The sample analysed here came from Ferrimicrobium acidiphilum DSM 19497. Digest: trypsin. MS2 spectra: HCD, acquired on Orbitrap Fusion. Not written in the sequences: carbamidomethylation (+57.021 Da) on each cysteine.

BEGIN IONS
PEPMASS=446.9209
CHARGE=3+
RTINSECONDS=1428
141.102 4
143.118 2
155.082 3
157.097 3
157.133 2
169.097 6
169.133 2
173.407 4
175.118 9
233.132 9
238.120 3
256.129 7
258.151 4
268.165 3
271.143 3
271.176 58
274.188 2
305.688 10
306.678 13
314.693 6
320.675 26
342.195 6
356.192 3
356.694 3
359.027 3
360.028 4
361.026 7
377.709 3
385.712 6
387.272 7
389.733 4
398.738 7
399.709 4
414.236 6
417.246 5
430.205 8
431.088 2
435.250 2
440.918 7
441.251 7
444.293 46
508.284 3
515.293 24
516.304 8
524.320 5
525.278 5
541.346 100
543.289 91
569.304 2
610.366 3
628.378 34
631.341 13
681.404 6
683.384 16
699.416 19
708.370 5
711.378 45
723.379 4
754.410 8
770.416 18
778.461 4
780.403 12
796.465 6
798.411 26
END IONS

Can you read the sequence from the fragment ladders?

Since the precursor at m/z 446.9209 has charge 3+, its neutral mass is 1337.741 Da.

y ladder from the C-terminus, baseline water + proton = 19.018:
y1 175.118: +156.100 = R
y2 274.188: +99.070 = V
y3 387.272: +113.084 = L/I
y4 444.293: +57.021 = G
y5 541.346: +97.053 = P
y6 628.378: +87.032 = S
y7 699.416: +71.038 = A
y8 796.465: +97.049 = P
Final y -> MH+: 542.28 = residues not identified by this step

b ladder, read from the N-terminal end, beginning with a proton (1.007):
b? 430.205: +429.198 = residues not identified by this step
b? 543.289: +113.084 = L/I
b? 711.378: +168.089 = a gap that could be A + P
b? 798.411: +87.033 = S

Sequence with mass gaps: [429.198]LPASPGLVR. Any L could be I.

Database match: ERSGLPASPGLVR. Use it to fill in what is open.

ERSG weighs 429.197, for the gap of 429.198.
Its calculated mass is 1337.742 Da, and the precursor gives 1337.741.

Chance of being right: 0.99
Matched peaks: 141.102: internal PA-CO, 155.082: internal PG, 169.097: internal PA, 175.118: y1, 238.120: internal PAS-H2O, 256.129: internal PAS, 268.165: internal GLP, 271.176: y5(2+), 274.188: y2, 305.688: y6-H2O(2+), 314.693: y6(2+), 320.675: b6(2+), 356.192: b7(2+), 387.272: y3, 389.733: y8-H2O(2+), 398.738: y8(2+), 399.709: b8(2+), 430.205: b4, 440.918: prec-H2O(3+), 441.251: prec-H2O(3+)+i, 444.293: y4, 515.293: a5, 524.320: y5-NH3, 525.278: b5-H2O, 541.346: y5, 543.289: b5, 610.366: y6-H2O, 628.378: y6, 681.404: y7-H2O, 683.384: a7, 699.416: y7, 711.378: b7, 770.416: a8, 778.461: y8-H2O, 780.403: b8-H2O, 796.465: y8, 798.411: b8